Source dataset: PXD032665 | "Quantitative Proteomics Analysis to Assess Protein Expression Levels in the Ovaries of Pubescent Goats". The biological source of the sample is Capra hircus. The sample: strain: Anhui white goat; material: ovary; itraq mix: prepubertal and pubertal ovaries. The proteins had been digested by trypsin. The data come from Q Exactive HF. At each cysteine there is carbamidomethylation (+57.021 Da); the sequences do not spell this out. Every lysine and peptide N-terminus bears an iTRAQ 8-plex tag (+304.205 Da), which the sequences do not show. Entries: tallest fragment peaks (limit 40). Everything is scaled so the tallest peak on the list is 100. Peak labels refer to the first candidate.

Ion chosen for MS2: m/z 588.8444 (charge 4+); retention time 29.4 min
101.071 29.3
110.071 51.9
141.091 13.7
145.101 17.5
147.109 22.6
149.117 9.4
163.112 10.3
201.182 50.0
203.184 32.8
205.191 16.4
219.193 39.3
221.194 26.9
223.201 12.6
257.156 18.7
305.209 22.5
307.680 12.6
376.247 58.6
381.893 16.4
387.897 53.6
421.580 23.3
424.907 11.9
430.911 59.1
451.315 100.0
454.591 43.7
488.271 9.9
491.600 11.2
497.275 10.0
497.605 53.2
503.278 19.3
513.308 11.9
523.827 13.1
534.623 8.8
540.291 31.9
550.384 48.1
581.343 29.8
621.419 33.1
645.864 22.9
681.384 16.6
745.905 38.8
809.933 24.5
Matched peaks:
  101.071 immonium Q
  110.071 immonium H
  257.156 b(2)++
  305.209 tag ion
  307.680 b(3)++
  376.247 b(1)
  387.897 b(5)+++
  430.911 b(6)+++
  451.315 y(1)
  454.591 b(7)+++
  497.605 b(8)+++
  513.308 b(2)
  523.827 b(4)++
  540.291 b(9)+++
  550.384 y(2)
  581.343 b(5)++
  621.419 y(3)
  645.864 b(6)++
  681.384 b(7)++
  745.905 b(8)++
  809.933 b(9)++
Ranked matches:
1. AHTKDEAEQLAVK (99%)
PTMs: only the fixed ones
Monoisotopic mass: 2351.3577 Da
Matched intensity: 68%
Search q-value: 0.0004
From protein: Nesprin-1 (SYNE1, A0A452EW00)
Species: Capra hircus
Observed mass: 2351.348 Da
Residues whose order the peaks leave open: none